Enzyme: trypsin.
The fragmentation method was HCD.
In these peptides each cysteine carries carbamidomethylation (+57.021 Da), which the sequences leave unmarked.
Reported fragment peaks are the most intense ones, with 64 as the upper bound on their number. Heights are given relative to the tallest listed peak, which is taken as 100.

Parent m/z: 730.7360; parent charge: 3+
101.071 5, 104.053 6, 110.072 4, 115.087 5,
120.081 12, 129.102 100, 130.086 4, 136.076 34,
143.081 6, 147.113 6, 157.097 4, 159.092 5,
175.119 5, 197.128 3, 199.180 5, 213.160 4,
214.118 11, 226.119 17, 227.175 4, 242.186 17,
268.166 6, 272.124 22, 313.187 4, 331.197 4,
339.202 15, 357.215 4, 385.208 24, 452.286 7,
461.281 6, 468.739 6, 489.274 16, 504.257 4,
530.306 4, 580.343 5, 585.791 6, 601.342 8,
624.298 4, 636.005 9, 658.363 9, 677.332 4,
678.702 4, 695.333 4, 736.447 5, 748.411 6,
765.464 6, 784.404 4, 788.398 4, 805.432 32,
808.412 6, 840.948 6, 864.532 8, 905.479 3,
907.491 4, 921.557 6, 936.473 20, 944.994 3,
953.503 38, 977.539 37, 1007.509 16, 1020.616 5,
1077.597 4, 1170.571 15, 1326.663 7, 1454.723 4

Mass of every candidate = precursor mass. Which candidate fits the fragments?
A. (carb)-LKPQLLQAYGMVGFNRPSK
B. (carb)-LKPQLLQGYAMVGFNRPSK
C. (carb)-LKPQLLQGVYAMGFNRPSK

The answer is C. b and y ion matches: 12 for A, 14 for B and 21 for C.

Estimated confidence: 0.99
What each peak is: y1 (147.113); y3 (331.197); y5 (601.342); y6 (748.411); y7 (805.432); y8 (936.473); y8++ (468.739); y9 (1007.509); y9++ (504.257); y10 (1170.571); y10++ (585.791); y12 (1326.663); y13 (1454.723); y14++ (784.404); y15++ (840.948); y17++ (953.503); y17+++ (636.005); y18+++ (678.702); b1 (157.097); b7 (864.532); b8 (921.557); b8++ (461.281); b9 (1020.616); y1-NH3 (130.086); y3-H2O (313.187); y7-NH3 (788.398); y17-NH3++ (944.994); b2-NH3 (268.166); a1 (129.102); int LL-CO (199.180); int PQ (226.119); int LL (227.175); int PQL (339.202); int PQLL (452.286); int PQLLQ (580.343); Q immonium (101.071); M immonium (104.053); F immonium (120.081); Y immonium (136.076)